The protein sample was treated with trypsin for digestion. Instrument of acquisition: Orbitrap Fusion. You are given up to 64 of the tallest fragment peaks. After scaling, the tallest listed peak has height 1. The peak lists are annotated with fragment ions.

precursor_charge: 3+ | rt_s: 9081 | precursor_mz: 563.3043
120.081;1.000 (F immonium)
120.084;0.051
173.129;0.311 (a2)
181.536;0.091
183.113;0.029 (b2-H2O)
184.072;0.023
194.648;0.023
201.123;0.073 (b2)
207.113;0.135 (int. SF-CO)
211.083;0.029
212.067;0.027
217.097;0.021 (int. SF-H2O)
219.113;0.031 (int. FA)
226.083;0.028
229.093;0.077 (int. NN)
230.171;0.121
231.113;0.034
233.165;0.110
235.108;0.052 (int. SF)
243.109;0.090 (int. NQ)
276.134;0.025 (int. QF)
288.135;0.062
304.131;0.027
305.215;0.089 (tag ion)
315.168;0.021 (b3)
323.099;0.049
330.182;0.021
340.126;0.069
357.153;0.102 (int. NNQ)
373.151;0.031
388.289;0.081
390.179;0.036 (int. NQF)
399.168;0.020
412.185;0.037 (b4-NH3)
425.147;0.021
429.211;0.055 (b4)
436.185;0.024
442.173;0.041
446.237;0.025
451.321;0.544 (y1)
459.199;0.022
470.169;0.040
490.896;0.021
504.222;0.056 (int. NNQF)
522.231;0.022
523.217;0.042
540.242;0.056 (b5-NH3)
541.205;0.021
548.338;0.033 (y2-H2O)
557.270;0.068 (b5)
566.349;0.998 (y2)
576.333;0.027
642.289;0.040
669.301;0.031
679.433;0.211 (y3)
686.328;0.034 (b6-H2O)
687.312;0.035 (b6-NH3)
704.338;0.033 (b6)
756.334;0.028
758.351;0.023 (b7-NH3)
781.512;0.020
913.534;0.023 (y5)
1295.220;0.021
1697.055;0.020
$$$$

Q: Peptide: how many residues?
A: 12 amino acid residues.

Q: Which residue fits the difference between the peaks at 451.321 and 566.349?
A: The two peaks differ by 115.028; this matches aspartate (D), residue mass 115.027.

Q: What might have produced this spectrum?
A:
1. SLNNQFASFIDK(tmtpro) (99%)

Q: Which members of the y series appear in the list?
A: y1, y2, y3 and y5.

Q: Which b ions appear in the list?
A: b2, b3, b4, b5 and b6.

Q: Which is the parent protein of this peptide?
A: Keratin, type II cytoskeletal 1 (KRT1, P04264, Homo sapiens), residues 186 to 197; the same sequence is also encoded elsewhere (other genes: 1).

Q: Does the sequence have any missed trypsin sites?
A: No missed cleavages.